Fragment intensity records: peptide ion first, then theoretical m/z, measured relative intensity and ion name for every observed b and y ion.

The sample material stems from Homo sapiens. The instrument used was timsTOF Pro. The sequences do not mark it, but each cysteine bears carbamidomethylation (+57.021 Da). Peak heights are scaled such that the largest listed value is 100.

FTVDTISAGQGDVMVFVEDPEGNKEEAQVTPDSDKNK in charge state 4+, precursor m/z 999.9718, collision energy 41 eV
249.12 34 b2
261.16 33 y2
348.19 48 b3
389.25 71 y3
402.20 72 y7++
452.72 66 y8++
463.22 100 b4
502.26 50 y9++
564.27 54 b5
566.29 45 y10++
591.31 10 y5
601.80 88 y11++
666.33 54 y12++
677.35 40 b6
730.85 37 y13++
764.38 35 b7
794.89 53 y14++
803.39 72 y7
835.42 31 b8
851.92 54 y15++
904.44 59 y8
993.47 55 y18++
1003.51 48 y9
1050.99 69 y19++
1115.51 38 y20++
1131.56 19 y10
1165.04 83 y21++
1192.55 21 b12
1202.60 12 y11
1238.58 56 y22++
1288.11 41 y23++
1291.62 11 b13
1331.64 54 y12
1353.63 54 y24++
1581.73 41 y29++
1660.76 40 y31++
1702.82 22 y15

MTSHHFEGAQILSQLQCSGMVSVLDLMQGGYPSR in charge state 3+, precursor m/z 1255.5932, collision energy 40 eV
359.20 91 y3
563.74 84 b10++
579.29 93 y5
620.28 75 b11++
636.31 32 y6
764.37 13 y7
895.41 58 y8
904.94 61 b16++
1122.50 55 b20++
1123.52 34 y10
1172.04 61 b21++
1207.07 99 y22++
1215.55 20 b22++
1236.60 14 y11
1239.56 100 b11
1263.61 14 y23++
1265.09 13 b23++
1321.63 75 b24++
1352.64 57 b12

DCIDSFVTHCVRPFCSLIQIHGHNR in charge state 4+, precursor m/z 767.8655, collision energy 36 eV
276.06 79 b2
310.65 100 y5++
367.20 7 y6++
389.15 45 b3
483.24 39 y4
487.77 54 y8++
504.18 61 b4
591.21 32 b5
620.30 64 y5
733.39 64 y6
741.38 49 y12++
837.34 59 b7
861.44 30 y7
867.95 19 y14++
917.49 29 y15++
974.53 16 y8
997.50 34 y16++
1047.96 18 b17++
1104.51 17 b18++
1116.55 44 y18++
1168.53 38 b19++
1334.67 20 y11

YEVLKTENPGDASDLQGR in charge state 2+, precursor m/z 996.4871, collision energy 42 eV
293.11 100 b2
392.18 59 b3
473.28 30 y4
505.27 60 b4
633.36 51 b5
746.38 56 y7
863.45 62 b7
918.43 34 y9
1015.48 30 y10
1129.52 57 y11
1258.57 31 y12